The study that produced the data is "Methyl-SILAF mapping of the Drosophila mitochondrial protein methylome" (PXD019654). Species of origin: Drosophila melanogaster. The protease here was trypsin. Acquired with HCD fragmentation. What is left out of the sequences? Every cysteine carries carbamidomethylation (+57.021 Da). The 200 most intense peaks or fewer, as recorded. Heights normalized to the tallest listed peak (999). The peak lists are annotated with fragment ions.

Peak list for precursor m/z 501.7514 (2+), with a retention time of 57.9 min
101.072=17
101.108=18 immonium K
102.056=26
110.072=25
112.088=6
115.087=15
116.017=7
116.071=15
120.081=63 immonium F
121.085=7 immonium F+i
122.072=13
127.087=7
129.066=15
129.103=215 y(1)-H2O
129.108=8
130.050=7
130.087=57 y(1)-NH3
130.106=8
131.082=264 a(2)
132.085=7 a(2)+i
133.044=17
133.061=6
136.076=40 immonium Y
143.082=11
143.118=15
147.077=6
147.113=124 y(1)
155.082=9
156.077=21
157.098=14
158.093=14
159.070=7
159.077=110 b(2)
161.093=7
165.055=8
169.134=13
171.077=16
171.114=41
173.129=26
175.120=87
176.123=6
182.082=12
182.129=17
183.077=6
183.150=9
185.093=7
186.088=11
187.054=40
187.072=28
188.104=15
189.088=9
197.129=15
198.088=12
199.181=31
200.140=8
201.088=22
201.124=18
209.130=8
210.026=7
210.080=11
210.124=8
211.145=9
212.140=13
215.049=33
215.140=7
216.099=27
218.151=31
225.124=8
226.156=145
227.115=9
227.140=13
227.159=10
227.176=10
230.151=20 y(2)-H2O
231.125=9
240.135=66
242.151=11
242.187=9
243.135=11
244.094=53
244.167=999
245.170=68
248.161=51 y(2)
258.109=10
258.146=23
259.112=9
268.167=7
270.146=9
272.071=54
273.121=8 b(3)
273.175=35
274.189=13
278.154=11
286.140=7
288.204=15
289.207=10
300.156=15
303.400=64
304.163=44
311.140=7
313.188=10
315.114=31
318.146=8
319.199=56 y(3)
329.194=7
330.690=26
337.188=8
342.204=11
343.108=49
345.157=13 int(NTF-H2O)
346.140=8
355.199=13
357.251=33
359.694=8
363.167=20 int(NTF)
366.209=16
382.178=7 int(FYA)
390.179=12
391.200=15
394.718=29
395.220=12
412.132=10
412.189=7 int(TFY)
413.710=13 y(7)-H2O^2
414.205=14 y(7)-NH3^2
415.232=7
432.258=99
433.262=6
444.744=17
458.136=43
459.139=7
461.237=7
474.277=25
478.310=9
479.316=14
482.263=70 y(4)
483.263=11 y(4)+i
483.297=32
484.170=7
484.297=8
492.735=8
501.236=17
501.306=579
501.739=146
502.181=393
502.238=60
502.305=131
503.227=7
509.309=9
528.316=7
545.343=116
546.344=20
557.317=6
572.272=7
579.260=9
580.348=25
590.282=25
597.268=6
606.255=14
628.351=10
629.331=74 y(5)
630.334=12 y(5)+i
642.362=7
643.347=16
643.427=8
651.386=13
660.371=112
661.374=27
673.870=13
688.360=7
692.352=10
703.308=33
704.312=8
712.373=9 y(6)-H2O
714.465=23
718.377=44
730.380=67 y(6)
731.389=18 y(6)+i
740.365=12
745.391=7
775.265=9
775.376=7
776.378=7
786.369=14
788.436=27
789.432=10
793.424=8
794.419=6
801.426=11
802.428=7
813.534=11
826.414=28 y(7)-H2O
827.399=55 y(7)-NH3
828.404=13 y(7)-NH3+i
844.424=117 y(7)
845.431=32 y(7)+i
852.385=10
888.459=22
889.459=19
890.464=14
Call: SANTFYATK, probability 99%
Chemical formula: C45H67N11O15; Error: +6.4 ppm; Share of listed intensity explained: 23%; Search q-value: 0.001; Protein's organism: Drosophila melanogaster; Observed mass: 1001.488 Da; Order not shown by the fragments: S1-A2